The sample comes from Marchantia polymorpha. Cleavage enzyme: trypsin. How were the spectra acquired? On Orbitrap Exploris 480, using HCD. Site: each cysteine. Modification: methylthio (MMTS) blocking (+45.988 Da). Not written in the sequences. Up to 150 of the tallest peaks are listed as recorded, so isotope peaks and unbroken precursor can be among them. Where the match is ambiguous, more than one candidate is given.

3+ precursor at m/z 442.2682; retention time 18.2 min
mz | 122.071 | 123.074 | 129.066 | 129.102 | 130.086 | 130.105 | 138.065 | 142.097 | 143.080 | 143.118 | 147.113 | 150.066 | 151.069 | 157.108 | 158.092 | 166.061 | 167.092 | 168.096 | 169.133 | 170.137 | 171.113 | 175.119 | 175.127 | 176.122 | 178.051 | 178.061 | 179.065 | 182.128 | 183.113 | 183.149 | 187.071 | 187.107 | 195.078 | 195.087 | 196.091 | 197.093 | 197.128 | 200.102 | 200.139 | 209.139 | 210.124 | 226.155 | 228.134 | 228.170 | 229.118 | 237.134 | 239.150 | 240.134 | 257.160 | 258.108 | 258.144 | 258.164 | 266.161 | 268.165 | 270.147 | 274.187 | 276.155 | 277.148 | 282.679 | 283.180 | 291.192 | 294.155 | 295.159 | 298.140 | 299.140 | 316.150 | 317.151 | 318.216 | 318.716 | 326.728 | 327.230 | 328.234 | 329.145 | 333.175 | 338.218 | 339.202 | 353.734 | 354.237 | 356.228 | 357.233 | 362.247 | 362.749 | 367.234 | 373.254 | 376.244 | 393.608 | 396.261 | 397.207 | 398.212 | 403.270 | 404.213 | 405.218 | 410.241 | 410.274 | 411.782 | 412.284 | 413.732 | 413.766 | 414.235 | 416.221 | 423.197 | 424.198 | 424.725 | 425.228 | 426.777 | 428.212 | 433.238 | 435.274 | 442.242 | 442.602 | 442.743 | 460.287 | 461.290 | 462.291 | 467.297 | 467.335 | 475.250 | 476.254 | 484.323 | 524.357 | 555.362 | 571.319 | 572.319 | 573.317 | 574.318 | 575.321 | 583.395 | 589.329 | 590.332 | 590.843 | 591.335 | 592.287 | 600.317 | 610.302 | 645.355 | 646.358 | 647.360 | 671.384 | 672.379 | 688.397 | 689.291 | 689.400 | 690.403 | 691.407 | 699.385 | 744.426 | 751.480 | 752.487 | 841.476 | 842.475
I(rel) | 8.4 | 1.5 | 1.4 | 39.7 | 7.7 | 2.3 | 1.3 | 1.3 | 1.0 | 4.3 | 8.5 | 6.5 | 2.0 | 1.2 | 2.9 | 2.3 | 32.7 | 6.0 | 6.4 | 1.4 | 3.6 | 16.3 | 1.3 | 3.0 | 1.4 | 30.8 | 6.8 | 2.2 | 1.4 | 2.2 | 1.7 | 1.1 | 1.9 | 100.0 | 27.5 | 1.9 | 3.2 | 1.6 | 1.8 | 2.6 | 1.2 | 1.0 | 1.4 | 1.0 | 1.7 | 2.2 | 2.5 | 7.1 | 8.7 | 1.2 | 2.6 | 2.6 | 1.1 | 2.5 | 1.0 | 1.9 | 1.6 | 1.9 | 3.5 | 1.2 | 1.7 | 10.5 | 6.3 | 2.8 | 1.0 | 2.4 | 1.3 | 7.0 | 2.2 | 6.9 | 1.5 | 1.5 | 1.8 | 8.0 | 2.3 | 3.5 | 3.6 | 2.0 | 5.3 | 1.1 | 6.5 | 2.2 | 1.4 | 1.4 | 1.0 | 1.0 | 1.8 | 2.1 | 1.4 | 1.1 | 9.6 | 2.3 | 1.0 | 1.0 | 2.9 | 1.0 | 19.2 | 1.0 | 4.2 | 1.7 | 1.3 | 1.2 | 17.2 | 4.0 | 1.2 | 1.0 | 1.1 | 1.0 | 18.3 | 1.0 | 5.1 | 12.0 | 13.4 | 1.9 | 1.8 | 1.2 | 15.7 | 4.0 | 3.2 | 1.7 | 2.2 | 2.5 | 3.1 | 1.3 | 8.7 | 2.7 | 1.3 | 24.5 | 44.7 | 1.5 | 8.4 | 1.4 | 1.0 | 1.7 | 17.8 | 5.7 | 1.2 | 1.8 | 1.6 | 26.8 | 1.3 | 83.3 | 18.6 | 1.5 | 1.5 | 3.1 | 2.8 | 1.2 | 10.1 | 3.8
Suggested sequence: KQVKPVAVAAGEK
How sure: 0.99
Other candidates: none in contention
Modified residues: none | Theoretical neutral mass: 1323.7874 Da | Error: -3.5 ppm | Explained intensity: 27% | Bond coverage: 11 of 12 | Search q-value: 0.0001 | Observed mass: 1323.783 Da
Fragment matches: y1-H2O (129.102) | y1-NH3 (130.086) | y1-H2O isotope (130.105) | y1 (147.113) | y3 2+ (167.092) | internal AAG (200.102) | b2-H2O (239.150) | b2-NH3 (240.134) | b2 (257.160) | internal AGE (258.108) | y2-H2O (258.144) | b2 isotope (258.164) | internal PVA (268.165) | y2 (276.155) | b5-NH3 2+ (282.679) | b5-NH3 2+ isotope (283.180) | b5 2+ (291.192) | y3-NH3 (316.150) | a3 (328.234) | internal AAGE (329.145) | y3 (333.175) | b3-H2O (338.218) | b3-NH3 (339.202) | b3 (356.228) | b3 isotope (357.233) | internal PVAV (367.234) | b7 2+ (376.244) | internal KPVA (396.261) | y4 (404.213) | y4 isotope (405.218) | b4-NH3 (467.297) | y5 (475.250) | y5 isotope (476.254) | b4 (484.323) | y6 (574.318) | y6 isotope (575.321) | y7 (645.355) | y7 isotope (646.358) | y7 2nd isotope (647.360) | y8 (744.426) | b7 (751.480) | b7 isotope (752.487) | y9 (841.476) | y9 isotope (842.475)
Likely also present: GHVESVVR, charge 2, m/z 441.74; its peaks: y1 (175.119) | b2 (195.087) | y2 (274.187) | b3 (294.155) | y3 (373.254) | b4 (423.197) | y4 (460.287) | y5 (589.329) | y6 (688.397)